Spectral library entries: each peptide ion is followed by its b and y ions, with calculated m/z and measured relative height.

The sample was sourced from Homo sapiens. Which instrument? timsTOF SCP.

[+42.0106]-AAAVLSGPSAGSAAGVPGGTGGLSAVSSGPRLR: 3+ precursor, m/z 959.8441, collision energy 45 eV
256.129 100.0 [b3]
355.198 67.9 [b4]
1162.109 51.1 [y27^2+]
468.282 50.5 [b5]
555.314 49.5 [b6]
628.857 47.4 [y13^2+]
934.011 40.5 [y21^2+]
571.836 38.9 [y11^2+]
834.463 34.7 [y18^2+]
898.492 30.5 [y20^2+]
1006.038 28.4 [y23^2+]
784.929 27.4 [y17^2+]
867.457 26.8 [b10]
1133.599 26.3 [y26^2+]
942.548 25.8 [y9]
541.357 24.2 [y4]
612.335 22.6 [b7]
862.974 15.8 [y19^2+]
1262.167 13.2 [y29^2+]
736.402 11.6 [y16^2+]
1205.625 5.3 [y28^2+]

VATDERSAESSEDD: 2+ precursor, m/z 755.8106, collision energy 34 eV
552.178 100.0 [y5]
378.114 45.4 [y3]
387.187 41.7 [b4]
681.221 36.2 [y6]
752.258 33.7 [y7]
249.072 30.7 [y2]
1046.475 30.7 [b10]
1262.550 29.4 [b12]
830.400 24.5 [b8]
672.331 22.1 [b6]
759.363 20.9 [b7]
465.146 20.3 [y4]
959.443 14.1 [b9]
1340.508 13.5 [y12]

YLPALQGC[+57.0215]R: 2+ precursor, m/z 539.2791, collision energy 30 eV
801.404 100.0 [y7]
633.314 80.0 [y5]
704.351 75.0 [y6]
520.230 70.0 [y4]
392.171 47.5 [y3]
335.150 45.0 [y2]
374.207 11.2 [b3]

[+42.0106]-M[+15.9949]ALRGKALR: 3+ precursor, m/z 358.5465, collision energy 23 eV
407.275 100.0 [y7^2+]
544.357 34.6 [y5]
350.732 26.6 [y6^2+]
442.793 19.8 [y8^2+]
530.276 10.9 [b4]
700.458 6.8 [y6]

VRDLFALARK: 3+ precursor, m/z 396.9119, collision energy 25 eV
484.288 100.0 [b4]
371.204 94.1 [b3]
487.335 89.6 [y4]
558.372 79.3 [y5]
374.251 61.7 [y3]
244.171 59.5 [y4^2+]
702.393 31.1 [b6]
705.441 24.8 [y6]
631.356 23.0 [b5]
256.177 20.3 [b2]

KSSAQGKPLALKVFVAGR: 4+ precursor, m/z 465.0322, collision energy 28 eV
303.178 100.0 [y3]
402.246 99.3 [y4]
549.314 72.2 [y5]
484.780 63.1 [b10^2+]
889.562 63.1 [y8]
648.383 50.4 [y6]
388.742 47.4 [y7^2+]
821.494 42.8 [y16^2+]
559.283 41.4 [b6]
687.378 30.1 [b7]
776.478 28.6 [y7]
1170.736 27.8 [y11]
960.599 27.1 [y9]
541.322 21.1 [b11^2+]
480.803 18.0 [y9^2+]
502.262 18.0 [b5]

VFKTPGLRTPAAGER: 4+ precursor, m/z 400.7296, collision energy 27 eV
514.286 100.0 [y10^2+]
432.220 87.5 [y4]
630.361 77.9 [b6]
429.233 76.0 [y8^2+]
361.183 71.1 [y3]
562.812 54.8 [y11^2+]
304.162 51.9 [y2]
701.358 51.0 [y7]
613.336 47.1 [y12^2+]
503.257 36.5 [y5]
600.310 20.2 [y6]